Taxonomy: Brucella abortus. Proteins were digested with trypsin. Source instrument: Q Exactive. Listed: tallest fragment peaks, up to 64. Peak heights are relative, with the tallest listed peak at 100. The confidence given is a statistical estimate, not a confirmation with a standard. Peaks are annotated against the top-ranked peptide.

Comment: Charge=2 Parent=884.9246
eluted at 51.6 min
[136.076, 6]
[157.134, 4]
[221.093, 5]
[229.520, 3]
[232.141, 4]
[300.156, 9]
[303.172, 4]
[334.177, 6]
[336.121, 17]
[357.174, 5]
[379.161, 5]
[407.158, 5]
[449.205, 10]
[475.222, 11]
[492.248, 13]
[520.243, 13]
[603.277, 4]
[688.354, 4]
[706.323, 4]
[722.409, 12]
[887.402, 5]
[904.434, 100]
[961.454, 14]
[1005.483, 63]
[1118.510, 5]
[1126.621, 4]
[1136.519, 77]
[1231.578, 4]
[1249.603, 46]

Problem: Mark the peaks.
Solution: y2 +GR at 232.141, y6 at 706.323, y8 +PT at 904.434, y9 +T at 1005.483, y10 +M at 1136.519, y11 +L at 1249.603, b3 +LAD at 300.156, b4 +G at 357.174, b5 +Y at 520.243, y8-NH3 at 887.402, y10-H2O at 1118.510, y11-H2O at 1231.578, a2 at 157.134, a5 at 492.248, GY internal at 221.093, GYL internal at 334.177, DGY internal at 336.121, ADGY internal at 407.158, DGYL internal at 449.205, imm(Y) at 136.076

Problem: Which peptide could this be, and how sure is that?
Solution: {"LADGYLMTPTNSC[Carbamidomethyl]LGR": 0.99}

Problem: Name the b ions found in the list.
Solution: b3, b4 and b5.

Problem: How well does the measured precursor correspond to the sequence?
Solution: theoretical_mz=884.9215; error=+3.5 ppm.